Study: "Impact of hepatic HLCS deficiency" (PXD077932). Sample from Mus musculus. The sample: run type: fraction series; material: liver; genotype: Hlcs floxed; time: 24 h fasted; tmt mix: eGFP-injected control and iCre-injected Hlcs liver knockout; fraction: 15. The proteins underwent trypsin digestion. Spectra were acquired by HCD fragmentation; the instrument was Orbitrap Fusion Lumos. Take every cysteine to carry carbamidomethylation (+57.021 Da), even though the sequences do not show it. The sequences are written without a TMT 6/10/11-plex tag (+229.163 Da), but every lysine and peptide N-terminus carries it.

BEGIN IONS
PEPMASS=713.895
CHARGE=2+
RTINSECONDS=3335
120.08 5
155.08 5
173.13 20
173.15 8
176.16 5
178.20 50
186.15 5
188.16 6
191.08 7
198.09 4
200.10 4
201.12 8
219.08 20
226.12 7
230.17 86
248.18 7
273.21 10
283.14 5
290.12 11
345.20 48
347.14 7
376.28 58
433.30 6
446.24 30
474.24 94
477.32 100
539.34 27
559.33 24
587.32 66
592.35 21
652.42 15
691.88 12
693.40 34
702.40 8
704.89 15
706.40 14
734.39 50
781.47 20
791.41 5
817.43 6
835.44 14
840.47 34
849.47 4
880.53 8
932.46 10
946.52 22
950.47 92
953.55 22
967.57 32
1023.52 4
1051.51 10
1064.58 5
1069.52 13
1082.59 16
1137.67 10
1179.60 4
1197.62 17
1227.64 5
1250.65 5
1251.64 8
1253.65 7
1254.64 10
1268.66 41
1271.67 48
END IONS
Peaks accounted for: 120.08 = imm F, 230.17 = intact tag, 345.20 = b1, 376.28 = y1, 446.24 = a2, 474.24 = b2, 477.32 = y2, 559.33 = a3, 587.32 = b3, 592.35 = y3, 693.40 = y4, 704.89 = precursor-H2O++, 706.40 = a4, 734.39 = b4, 817.43 = b5-H2O, 835.44 = b5, 840.47 = y5, 932.46 = b6-H2O, 950.47 = b6, 953.55 = y6, 1023.52 = a7, 1051.51 = b7, 1064.58 = y7-H2O, 1082.59 = y7
Interpretation: DELFTDTK [99%]
Mods: only the fixed ones | Elemental formula: C58[13C]8H105N11[15N]2O21 | Share of listed intensity explained: 62% | Bonds covered: 7 of 7 | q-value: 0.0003 | Protein: Carnitine O-palmitoyltransferase 2, mitochondrial (Cpt2, P52825) | Taxon: Mus musculus | Neutral mass: 1425.775 Da